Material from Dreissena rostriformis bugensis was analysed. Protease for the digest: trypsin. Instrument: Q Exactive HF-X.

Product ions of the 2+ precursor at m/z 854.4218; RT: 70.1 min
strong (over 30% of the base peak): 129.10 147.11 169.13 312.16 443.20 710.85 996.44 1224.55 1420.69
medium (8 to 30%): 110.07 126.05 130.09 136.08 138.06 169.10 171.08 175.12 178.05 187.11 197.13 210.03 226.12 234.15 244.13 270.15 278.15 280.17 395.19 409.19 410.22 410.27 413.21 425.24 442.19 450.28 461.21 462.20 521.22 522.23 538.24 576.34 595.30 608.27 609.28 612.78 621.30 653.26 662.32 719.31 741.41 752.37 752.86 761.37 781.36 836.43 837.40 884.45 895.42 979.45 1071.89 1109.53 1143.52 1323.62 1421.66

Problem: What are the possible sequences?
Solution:
1) VSTPVDITNKDEMMK (secure, 99%)

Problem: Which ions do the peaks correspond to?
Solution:
y1-H2O+	129.10
y1-NH3+	130.09
y1+	147.11
b2-H2O+	169.10
int PV-CO	169.13
b2+	187.11
int PV	197.13
b3-H2O+	270.15
y2+	278.15
int PVD	312.16
y3+	409.19
int TPVD	413.21
int PVDI	425.24
y4+	538.24
y10++	612.78
y5+	653.26
y11++	662.32
y12++	710.85
y13-H2O++	752.37
y13-NH3++	752.86
y13++	761.37
y6+	781.36
y7+	895.42
y8+	996.44
y9+	1109.53
y10+	1224.55
y11+	1323.62
y12+	1420.69

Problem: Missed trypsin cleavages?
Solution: Missed sites: 1, after K10.

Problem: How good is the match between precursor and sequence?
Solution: Computed m/z 854.4182, giving +4.2 ppm error.

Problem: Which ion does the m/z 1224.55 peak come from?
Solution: m/z 1224.55 corresponds to y10+, i.e. the last 10 residues (DITNKDEMMK), charge 1+.

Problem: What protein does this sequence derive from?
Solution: T-complex protein 1 subunit gamma (DPMN_107594, A0A9D4K767, Dreissena polymorpha), residues 140 to 154 (shared; other genes: 1).